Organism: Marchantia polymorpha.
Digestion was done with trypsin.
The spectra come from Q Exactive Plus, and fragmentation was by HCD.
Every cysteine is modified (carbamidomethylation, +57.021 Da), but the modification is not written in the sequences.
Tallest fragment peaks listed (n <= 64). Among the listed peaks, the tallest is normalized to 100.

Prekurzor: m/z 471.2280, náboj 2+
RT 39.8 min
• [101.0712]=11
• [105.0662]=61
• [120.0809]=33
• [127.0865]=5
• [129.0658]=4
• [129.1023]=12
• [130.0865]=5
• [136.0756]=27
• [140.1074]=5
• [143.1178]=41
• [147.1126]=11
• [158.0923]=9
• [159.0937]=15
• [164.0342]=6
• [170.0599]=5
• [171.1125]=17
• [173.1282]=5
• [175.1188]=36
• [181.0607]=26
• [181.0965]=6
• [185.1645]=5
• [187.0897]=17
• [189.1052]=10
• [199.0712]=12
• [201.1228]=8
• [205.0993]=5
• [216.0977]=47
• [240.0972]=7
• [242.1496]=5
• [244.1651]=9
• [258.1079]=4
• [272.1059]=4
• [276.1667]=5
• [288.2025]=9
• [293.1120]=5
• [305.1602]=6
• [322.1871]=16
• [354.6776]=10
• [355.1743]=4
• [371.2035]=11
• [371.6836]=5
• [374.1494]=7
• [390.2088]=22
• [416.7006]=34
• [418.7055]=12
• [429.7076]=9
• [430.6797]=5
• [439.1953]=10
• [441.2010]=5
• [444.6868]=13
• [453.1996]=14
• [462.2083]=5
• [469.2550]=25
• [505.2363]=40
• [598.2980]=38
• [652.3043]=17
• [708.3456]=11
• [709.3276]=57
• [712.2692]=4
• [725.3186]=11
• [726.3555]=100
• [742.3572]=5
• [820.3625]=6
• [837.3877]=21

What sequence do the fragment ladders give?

The precursor m/z of 471.2280 at charge 2+ translates to a neutral mass of 940.441 Da.

y series, C-terminal end first, starting from the mass of water plus a proton (19.018):
y1 175.1188: +156.1010 = R
y2 322.1871: +147.0683 = F
y3 469.2550: +147.0679 = F
y4 598.2980: +129.0430 = E
y5 726.3555: +128.0575 = Q
Remaining mass between the last y ion and MH+: 215.09 = possibly N + T, or Q + S

Partial sequence: [215.09 Da]QEFFR.

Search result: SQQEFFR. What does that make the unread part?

215.09 = SQ (calculated 215.091)
Whole peptide: calculated 940.440 Da, measured 940.441.

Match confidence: secure
Annotated peaks:
175.1188	y1 +R
322.1871	y2 +F
469.2550	y3 +F
598.2980	y4 +E
726.3555	y5 +Q
216.0977	b2 +SQ
158.0923	y1-NH3
305.1602	y2-NH3
708.3456	y5-H2O
709.3276	y5-NH3
354.6776	y5-H2O²⁺
837.3877	y6-NH3
418.7055	y6-H2O²⁺
199.0712	b2-NH3
240.0972	int. QE-H2O
258.1079	int. QE
101.0712	Imm-Q
120.0809	Imm-F